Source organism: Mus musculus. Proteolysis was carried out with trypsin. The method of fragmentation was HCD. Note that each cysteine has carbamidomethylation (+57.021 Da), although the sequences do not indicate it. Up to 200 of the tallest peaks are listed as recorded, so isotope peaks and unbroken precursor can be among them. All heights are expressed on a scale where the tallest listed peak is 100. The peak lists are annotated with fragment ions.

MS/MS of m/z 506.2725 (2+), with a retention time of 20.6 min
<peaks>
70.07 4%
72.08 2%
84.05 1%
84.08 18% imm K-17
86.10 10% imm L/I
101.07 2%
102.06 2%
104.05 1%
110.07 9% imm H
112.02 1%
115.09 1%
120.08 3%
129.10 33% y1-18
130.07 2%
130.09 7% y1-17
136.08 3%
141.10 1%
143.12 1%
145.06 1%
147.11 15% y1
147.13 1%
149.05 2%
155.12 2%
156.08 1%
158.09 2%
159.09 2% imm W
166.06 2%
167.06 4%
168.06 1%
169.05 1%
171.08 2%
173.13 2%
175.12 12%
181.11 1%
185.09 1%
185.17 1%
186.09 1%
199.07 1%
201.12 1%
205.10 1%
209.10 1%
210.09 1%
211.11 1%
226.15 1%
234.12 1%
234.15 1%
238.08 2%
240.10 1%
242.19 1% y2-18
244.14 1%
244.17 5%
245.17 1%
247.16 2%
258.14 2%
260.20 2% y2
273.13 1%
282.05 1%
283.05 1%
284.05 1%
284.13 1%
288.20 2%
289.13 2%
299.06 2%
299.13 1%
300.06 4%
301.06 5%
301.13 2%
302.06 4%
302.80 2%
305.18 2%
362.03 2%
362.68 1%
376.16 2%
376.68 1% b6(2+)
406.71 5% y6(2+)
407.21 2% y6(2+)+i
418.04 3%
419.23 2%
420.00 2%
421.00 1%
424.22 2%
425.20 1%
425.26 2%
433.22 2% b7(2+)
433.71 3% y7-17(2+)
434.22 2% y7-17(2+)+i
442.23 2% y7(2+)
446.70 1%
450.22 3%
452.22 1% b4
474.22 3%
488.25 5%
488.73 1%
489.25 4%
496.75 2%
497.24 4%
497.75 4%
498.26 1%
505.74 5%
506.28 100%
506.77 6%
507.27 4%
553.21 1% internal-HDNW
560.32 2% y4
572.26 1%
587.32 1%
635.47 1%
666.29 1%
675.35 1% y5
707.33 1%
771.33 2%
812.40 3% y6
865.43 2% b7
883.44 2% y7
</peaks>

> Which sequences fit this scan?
{"KAHDNWLK": "99%"}

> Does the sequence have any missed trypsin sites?
The enzyme failed to cut after K1, giving a count of 1.

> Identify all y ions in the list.
y1, y2, y4, y5, y6 and y7.

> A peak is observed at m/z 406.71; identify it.
The peak at m/z 406.71 is assigned to y6(2+), which represents the last 6 residues (HDNWLK), charge 2+.